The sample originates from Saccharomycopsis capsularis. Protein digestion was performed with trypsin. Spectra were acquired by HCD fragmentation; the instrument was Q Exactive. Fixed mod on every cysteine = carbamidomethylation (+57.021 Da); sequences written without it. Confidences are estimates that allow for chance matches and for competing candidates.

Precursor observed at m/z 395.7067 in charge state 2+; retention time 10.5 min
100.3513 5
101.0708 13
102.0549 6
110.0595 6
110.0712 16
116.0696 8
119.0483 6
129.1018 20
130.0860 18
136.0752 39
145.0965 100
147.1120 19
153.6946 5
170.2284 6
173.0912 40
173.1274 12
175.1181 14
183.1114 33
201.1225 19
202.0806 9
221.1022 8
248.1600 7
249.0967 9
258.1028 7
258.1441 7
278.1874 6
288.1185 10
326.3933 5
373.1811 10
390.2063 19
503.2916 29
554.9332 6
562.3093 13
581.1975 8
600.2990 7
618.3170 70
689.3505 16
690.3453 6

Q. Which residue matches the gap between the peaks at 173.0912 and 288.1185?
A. Between the peaks lies a gap of 115.0273, matching aspartate (D), for which the residue mass is 115.0269.

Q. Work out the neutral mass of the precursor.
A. By the relation M = (m/z − 1.00728) × 2, M is 789.399 Da.

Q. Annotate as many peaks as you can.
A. [(175.1181, "y1 +R"), (390.2063, "y3 +NT"), (503.2916, "y4 +L"), (618.3170, "y5 +D"), (689.3505, "y6 +A"), (173.0912, "b2 +TA"), (288.1185, "b3 +D"), (373.1811, "y3-NH3"), (145.0965, "a2")]

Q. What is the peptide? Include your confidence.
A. TADLNTR
Confidence in the match: firm
Lower-ranked matches: -

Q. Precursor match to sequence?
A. The computed m/z is 395.7063; the error is therefore +1.0 ppm.